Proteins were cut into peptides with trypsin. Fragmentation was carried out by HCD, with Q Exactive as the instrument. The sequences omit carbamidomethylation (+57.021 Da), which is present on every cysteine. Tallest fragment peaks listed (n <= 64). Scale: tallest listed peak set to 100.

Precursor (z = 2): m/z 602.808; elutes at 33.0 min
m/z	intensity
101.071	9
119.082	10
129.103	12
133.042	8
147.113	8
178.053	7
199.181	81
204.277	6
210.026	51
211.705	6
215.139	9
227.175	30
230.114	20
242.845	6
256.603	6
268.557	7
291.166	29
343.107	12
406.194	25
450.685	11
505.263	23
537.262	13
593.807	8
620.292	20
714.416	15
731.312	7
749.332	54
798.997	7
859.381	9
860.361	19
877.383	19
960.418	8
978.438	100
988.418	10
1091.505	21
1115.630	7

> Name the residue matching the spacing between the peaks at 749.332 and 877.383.
gap=128.051; residue=glutamine (Q); residue mass=128.059

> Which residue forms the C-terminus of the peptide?
K = lysine.

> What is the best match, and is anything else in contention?
ILTQEDVDSGK, 0.99

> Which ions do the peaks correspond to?
101.071 immonium Q, 129.103 y1-H2O, 147.113 y1, 199.181 a2, 215.139 int(LT), 227.175 b2, 230.114 int(TQ), 291.166 y3, 406.194 y4, 505.263 y5, 537.262 y10-H2O++, 593.807 prec-H2O++, 620.292 y6, 749.332 y7, 859.381 y8-H2O, 860.361 y8-NH3, 877.383 y8, 960.418 y9-H2O, 978.438 y9

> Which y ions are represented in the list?
y1, y3, y4, y5, y6, y7, y8 and y9.

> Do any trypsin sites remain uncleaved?
No missed cleavages.

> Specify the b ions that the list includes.
b2.